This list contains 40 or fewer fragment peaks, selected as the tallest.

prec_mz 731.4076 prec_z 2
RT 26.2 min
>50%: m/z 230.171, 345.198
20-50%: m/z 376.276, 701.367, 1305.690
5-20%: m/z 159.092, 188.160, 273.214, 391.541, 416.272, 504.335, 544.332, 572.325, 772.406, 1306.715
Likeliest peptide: (+229.16)-DVQEAWQK(+229.16)
Confidence: 0.99
PTMs: a TMT 6/10/11-plex tag on the N-terminus and a TMT 6/10/11-plex tag on K8 | Chemical formula: C60[13C]8H106N14[15N]2O19 | Calculated mass: 1460.8029 Da | Error: -1.6 ppm | Backbone bonds with an ion: 6 of 7 | Protein's organism: Danio rerio | Precursor neutral mass: 1460.801 Da | Termini: one end was not made by the enzyme | Order not fixed by the main ion series: V2-Q3
Ion assignments:
- W immonium, 159.092
- whole tag, 230.171
- b1, 345.198
- y1, 376.276
- a2, 416.272
- y2, 504.335
- a3, 544.332
- b3, 572.325
- b4, 701.367
- b5, 772.406

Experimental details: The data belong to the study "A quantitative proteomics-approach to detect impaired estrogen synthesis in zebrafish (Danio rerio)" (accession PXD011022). The sample was taken from Danio rerio. Recorded for this sample: material: liver; time: 21 days exposure. Digestion protease: trypsin. Instrument | Q Exactive.